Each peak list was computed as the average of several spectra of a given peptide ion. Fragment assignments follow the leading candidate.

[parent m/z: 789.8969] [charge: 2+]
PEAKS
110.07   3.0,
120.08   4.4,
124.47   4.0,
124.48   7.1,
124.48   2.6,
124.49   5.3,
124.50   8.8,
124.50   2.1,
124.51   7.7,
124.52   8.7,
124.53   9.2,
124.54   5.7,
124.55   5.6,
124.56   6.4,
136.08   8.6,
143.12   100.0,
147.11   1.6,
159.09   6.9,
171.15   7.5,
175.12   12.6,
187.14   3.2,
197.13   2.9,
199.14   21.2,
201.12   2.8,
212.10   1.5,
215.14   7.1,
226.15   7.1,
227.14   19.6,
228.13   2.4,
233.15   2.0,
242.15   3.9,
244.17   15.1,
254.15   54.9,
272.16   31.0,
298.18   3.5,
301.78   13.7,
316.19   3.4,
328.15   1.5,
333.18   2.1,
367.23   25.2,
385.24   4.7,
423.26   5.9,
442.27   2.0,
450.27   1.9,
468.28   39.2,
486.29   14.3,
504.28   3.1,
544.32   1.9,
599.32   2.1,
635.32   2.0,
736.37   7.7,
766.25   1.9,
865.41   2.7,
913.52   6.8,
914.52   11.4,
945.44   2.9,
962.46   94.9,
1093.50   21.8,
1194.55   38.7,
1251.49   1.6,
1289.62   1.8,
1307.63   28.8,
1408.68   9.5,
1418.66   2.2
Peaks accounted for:
m/z 175.12: y1 +R
m/z 504.28: y4 +SIE
m/z 635.32: y5 +M
m/z 736.37: y6 +T
m/z 865.41: y7 +E
m/z 962.46: y8 +P
m/z 1093.50: y9 +M
m/z 1194.55: y10 +T
m/z 1307.63: y11 +L
m/z 1408.68: y12 +T
m/z 272.16: b2 +(+57.02)-LT
m/z 385.24: b3 +L
m/z 486.29: b4 +T
m/z 945.44: y8-NH3
m/z 1289.62: y11-H2O
m/z 254.15: b2-H2O
m/z 367.23: b3-H2O
m/z 468.28: b4-H2O
m/z 599.32: b5-H2O
m/z 143.12: a1
m/z 244.17: a2
m/z 187.14: internal TL-CO
m/z 197.13: internal TL-H2O
m/z 201.12: internal SI
m/z 215.14: internal TL
m/z 298.18: internal TLT-H2O
m/z 316.19: internal TLT
m/z 328.15: internal PET
Proposed peptide: (+57.02)-LTLTMPETMSIER 99%
Mods: carbamidomethylation on the N-terminus | Elemental formula: C66H115N17O23S2 | Share of listed intensity explained: 71% | From protein: Cysteine synthase A (cysK, P0ABK5) | Location: 88-100 | Taxon: Escherichia coli | Order taken from the database: S10-E12

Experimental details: This sample is of Escherichia coli origin. Which fragmentation method? HCD.